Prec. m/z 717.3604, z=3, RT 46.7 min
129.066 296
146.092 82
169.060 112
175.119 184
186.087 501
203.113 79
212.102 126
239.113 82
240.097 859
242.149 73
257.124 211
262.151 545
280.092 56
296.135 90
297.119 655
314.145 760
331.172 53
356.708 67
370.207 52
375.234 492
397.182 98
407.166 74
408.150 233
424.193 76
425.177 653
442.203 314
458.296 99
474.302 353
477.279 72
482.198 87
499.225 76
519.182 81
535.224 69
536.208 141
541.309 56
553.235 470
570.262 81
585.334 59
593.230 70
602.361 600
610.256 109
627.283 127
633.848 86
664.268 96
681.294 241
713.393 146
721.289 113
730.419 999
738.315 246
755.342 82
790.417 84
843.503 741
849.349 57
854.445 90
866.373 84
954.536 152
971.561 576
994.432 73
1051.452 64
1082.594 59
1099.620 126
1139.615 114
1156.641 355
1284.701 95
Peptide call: [-17.0265]-QQGQQQGQQGQQLQQVISR
How sure: very strong, 99%
PTMs: cyclisation to pyroglutamate on the N-terminus
Molecular formula: C87H144N32O32
Precursor mass error: -1.4 ppm
Precursor neutral mass: 2149.059 Da
Stretches of unproven order: Q1-Q2
Marked peaks:
  175.12 y1
  186.09 int. QG
  212.10 a2
  240.10 b2
  242.15 int. QL
  257.12 int. QQ
  262.15 y2
  280.09 b3-NH3
  297.12 b3
  314.15 int. QGQ
  356.71 y6-H2O^2
  370.21 int. QQL
  375.23 y3
  397.18 a4
  407.17 b4-H2O
  408.15 b4-NH3
  425.18 b4
  442.20 int. QGQQ
  474.30 y4
  477.28 y8-H2O^2
  535.22 b5-H2O
  536.21 b5-NH3
  541.31 y9-H2O^2
  553.24 b5
  585.33 y5-NH3
  602.36 y5
  633.85 y11-H2O^2
  664.27 b6-NH3
  681.29 b6
  713.39 y6-NH3
  721.29 b7-NH3
  730.42 y6
  738.32 b7
  790.42 y14-H2O^2
  843.50 y7
  849.35 b8-NH3
  854.45 y15-H2O^2
  866.37 b8
  954.54 y8-NH3
  971.56 y8
  994.43 b9
  1051.45 b10
  1082.59 y9-NH3
  1099.62 y9
  1139.62 y10-NH3
  1156.64 y10
  1284.70 y11

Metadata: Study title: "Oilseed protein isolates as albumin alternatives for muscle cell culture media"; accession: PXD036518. Experimental condition: organism: Brassica napus; material: rapeseed protein isolate; extract: alkaline extraction, acid precipitation, soluble at pH 7.2, ultrafiltration 3 kDa. The proteins underwent trypsin digestion. Note that the data were acquired on Orbitrap Exploris 480 with HCD fragmentation.